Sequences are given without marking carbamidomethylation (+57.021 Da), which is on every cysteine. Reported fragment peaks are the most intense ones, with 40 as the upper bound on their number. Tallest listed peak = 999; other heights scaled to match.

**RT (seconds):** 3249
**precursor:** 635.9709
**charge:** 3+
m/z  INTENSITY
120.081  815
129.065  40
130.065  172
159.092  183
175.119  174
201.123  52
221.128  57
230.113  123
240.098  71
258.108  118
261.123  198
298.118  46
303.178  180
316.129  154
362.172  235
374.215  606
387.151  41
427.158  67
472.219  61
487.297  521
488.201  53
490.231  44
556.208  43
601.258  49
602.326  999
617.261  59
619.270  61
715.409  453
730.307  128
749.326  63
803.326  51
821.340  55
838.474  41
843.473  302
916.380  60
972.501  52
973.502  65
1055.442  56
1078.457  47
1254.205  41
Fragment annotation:
- imm. F, 120.081
- imm. W, 159.092
- y1, 175.119
- internal TQ, 230.113
- internal QE-H2O, 240.098
- internal QE, 258.108
- b2, 261.123
- internal EW-H2O, 298.118
- y2, 303.178
- internal EW, 316.129
- b3, 362.172
- y3, 374.215
- internal QEE, 387.151
- b4-H2O, 472.219
- y4, 487.297
- internal TQEE, 488.201
- b4, 490.231
- b5-H2O, 601.258
- y5, 602.326
- b5, 619.270
- y6, 715.409
- b6-H2O, 730.307
- y7, 843.473
- b7-H2O, 916.380
- y8, 972.501
Assignment: [+42.0106]-AFTQEEWEQLDLAQR - almost certain
Mods: acetylation on the N-terminus; Precursor error: +0.2 ppm; Bonds covered: 12 of 14; Protein: Zinc finger protein 544 (ZNF544, Q6NX49); Residues: 22-36; Order taken from the database: A1-F2, E6-W7

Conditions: The sample comes from Homo sapiens. For these spectra the fragmentation method was HCD.